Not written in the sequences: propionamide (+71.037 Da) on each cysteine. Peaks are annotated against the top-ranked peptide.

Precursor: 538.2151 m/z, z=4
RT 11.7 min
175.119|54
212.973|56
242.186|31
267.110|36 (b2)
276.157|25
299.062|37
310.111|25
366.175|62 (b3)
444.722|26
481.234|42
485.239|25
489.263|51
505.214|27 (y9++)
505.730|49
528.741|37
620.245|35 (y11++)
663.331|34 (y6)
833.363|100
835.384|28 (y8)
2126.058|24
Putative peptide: HEVCNQEDDCGDGSDEKK
Confidence in the match: 90%
Modifications: only the fixed ones; Mass error: -0.5 ppm; Share of listed intensity explained: 28%; Bond coverage: 6 of 17; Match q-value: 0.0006; Protein: Low-density lipoprotein receptor-related protein 2 (LRP2, F1N6H1); Species: Bos taurus; Observed mass: 2148.831 Da; Stretches of unproven order: H1-E2, C4-E7, G11-D12, G13-K18

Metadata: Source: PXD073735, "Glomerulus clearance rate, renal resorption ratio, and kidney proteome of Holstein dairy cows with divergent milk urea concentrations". Species sampled: Bos taurus. Sample details: strain: German Holstein; material: kidney cortex and medulla; medium: total mixed ration, 15% crude protein. Protease for the digest: trypsin. Spectra were acquired on Q Exactive HF.